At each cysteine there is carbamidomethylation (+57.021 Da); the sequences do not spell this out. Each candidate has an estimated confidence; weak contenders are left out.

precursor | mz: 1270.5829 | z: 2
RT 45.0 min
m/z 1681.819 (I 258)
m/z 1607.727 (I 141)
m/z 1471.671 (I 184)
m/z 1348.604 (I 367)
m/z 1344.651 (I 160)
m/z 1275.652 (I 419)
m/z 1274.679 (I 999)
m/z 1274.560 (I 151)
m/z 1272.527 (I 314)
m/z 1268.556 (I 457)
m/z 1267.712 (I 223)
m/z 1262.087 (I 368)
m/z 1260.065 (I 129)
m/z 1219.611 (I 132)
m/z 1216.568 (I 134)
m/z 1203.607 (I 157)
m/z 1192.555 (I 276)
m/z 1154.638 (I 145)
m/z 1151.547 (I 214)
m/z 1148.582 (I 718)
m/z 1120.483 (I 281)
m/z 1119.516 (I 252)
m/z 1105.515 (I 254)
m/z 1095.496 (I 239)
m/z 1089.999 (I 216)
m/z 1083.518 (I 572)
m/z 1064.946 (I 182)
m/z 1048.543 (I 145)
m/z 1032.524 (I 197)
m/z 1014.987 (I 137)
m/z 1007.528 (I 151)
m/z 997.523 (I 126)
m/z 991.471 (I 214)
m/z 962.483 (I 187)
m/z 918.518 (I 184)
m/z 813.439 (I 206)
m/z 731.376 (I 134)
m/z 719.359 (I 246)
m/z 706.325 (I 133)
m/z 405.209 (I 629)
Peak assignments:
m/z 405.21: y3+
m/z 706.33: b5+
m/z 719.36: y6+
m/z 991.47: b8+
m/z 1105.52: y10+
m/z 1120.48: b9+
m/z 1192.56: y11+
m/z 1262.09: p-NH3++
m/z 1348.60: b11+
Candidate: IWENYVEGEEVSNGNTNTVETR - 0.90
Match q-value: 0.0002
Residues whose order the peaks leave open: I1-Y5, V6-G8, E10-V11, N13-T16, N17-V19, E20-R22

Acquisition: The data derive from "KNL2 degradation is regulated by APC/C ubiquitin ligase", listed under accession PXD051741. The sample derives from Arabidopsis thaliana. Recorded for this sample: extract: IgG bead affinity purification, in-gel tryptic digest. The digest was prepared with trypsin. Measurements were performed with maXis as the instrument.